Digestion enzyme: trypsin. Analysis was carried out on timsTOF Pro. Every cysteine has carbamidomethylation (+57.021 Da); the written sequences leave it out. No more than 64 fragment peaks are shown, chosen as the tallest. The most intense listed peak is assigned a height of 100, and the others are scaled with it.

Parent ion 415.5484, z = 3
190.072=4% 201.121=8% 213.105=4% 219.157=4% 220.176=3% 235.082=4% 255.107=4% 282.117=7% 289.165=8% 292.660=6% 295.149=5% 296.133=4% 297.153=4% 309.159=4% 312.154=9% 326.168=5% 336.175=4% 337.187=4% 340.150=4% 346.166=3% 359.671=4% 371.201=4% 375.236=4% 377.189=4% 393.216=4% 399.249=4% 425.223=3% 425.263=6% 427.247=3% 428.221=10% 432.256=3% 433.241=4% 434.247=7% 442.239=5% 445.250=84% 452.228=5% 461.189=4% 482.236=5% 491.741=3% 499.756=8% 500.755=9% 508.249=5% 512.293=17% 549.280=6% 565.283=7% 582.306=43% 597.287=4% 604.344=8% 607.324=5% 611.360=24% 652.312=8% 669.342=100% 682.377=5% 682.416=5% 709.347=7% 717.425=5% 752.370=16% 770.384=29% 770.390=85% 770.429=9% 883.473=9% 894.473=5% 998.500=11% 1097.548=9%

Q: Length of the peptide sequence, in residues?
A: It has 11 residues.

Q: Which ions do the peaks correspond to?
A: 289.17 -> y2+ +NR, 445.25 -> y4+ +GV, 582.31 -> y5+ +H, 669.34 -> y6+ +S, 770.39 -> y7+ +T, 883.47 -> y8+ +L, 442.24 -> y8++, 998.50 -> y9+ +D, 499.76 -> y9++, 549.28 -> y10++ +V, 371.20 -> y3-NH3+, 428.22 -> y4-NH3+, 565.28 -> y5-NH3+, 652.31 -> y6-NH3+, 326.17 -> y6-H2O++, 752.37 -> y7-H2O+, 377.19 -> y7-NH3++, 433.24 -> y8-H2O++, 282.12 -> internal-SHG

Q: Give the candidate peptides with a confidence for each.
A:
- FVDLTSHGVNR: high, 99%

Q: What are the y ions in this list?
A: y2, y4, y5, y6, y7, y8, y9 and y10.

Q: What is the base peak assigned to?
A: m/z 669.342, ion y6+, the last 6 residues (SHGVNR), charge 1+.

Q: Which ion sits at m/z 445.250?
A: The peak at m/z 445.250 comes from y4+, that is, the last 4 residues (GVNR), charge 1+.

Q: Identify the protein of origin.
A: Dihydroorotase (CCNA_00392, A0A0H3C5S1), residues 349 to 359.